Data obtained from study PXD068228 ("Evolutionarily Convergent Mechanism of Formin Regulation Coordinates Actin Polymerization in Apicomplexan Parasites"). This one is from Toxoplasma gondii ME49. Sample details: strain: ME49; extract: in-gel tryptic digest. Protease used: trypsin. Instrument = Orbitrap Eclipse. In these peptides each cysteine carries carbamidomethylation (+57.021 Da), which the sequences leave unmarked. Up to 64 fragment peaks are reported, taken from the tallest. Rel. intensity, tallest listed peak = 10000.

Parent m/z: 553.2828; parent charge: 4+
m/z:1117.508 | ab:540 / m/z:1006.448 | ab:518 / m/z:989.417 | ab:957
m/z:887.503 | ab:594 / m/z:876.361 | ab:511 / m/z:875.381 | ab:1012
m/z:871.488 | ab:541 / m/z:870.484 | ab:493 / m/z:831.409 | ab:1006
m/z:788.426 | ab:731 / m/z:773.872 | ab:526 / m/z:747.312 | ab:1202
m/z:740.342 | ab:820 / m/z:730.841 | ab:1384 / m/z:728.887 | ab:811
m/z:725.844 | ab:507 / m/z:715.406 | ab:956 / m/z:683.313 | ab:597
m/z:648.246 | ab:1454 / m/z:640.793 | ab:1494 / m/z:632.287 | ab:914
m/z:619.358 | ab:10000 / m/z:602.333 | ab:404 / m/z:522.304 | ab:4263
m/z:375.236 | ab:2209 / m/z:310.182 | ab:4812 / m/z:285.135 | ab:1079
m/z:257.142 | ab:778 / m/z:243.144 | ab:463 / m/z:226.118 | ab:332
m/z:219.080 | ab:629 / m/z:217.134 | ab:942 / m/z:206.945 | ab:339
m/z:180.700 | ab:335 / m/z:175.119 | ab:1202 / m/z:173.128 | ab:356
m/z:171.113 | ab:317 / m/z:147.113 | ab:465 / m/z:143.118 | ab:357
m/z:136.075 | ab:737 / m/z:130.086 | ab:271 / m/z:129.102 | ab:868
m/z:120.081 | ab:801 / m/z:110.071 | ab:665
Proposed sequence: HFM[+15.9949]SEVQNKYPTLPFSLR
Confidence: 99%
PTMs: oxidation on M3
Formula: C101H152N26O28S
Calculated mass: 2209.0990 Da
Precursor mass error: +1.4 ppm
Explained intensity: 72%
Protein's organism: Toxoplasma gondii
Order taken from the database: H1-F2, M3-E5, P11-L13, S16-L17
Assigned peaks: 110.071 (imm H); 120.081 (imm F); 136.075 (imm Y); 175.119 (y1+); 243.144 (internal-NK); 257.142 (a2+); 285.135 (b2+); 310.182 (y5++); 375.236 (y3+); 522.304 (y4+); 602.333 (y5-NH3+); 619.358 (y5+); 640.793 (b10++); 648.246 (b5+); 683.313 (b6-CH4SO+); 730.841 (b12-H2O++); 747.312 (b6+); 875.381 (b7+); 989.417 (b8+); 1117.508 (b9+)